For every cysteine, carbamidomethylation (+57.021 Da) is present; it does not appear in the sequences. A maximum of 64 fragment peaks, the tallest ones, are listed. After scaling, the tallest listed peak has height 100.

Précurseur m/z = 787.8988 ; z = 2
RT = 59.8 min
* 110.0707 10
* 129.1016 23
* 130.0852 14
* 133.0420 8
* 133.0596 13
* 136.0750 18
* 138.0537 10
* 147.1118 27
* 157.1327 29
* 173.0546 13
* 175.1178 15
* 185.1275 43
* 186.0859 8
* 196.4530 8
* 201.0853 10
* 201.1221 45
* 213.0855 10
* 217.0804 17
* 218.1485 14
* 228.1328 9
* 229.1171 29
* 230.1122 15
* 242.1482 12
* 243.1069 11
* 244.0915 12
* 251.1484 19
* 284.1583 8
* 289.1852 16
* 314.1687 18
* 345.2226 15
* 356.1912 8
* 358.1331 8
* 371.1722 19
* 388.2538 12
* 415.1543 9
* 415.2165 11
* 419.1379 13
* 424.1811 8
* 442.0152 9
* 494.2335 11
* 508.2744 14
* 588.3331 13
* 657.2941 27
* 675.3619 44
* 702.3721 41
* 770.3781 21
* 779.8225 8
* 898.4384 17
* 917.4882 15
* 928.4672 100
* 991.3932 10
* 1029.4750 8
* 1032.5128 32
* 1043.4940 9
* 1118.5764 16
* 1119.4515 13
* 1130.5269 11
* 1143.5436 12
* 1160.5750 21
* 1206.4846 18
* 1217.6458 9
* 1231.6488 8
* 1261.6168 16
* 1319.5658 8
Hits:
- LAETQDEISAEVAAK (99%)
Formula: C66H111N17O27; Calculated mass: 1573.7835 Da; Precursor error: -0.3 ppm; Share of listed intensity explained: 38%; Bond coverage: 11 of 14; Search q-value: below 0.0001; Source protein: Zgc:158803 (LUC7L2, A0A671YHR5); Position in protein: 108-122; Species: Sparus aurata; Residues whose order the peaks leave open: L1-A2, E7-I8, A10-E11
Peak assignments: y1-H2O at 129.1016, y1-NH3 at 130.0852, y1 at 147.1118, a2 at 157.1327, b2 at 185.1275, y2-NH3 at 201.1221, y2 at 218.1485, int(VAA) at 242.1482, y3 at 289.1852, b3 at 314.1687, y4 at 388.2538, b4 at 415.2165, y6 at 588.3331, y7 at 675.3619, y9 at 917.4882, y10 at 1032.5128, y11-NH3 at 1143.5436, y11 at 1160.5750, y12 at 1261.6168
Likely interfering peptide: CPLSGACYCPTYK, charge 2, m/z 788.83; its peaks: b3 at 371.1722, y4 at 508.2744, y7 at 991.3932, y9 at 1119.4515, y10 at 1206.4846, y11 at 1319.5658

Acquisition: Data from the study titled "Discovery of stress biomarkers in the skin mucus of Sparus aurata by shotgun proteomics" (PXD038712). Sample: Sparus aurata. Sample details: material: skin mucus; treatment: repeated net-handling. enzyme=trypsin. MS/MS acquired on Q Exactive.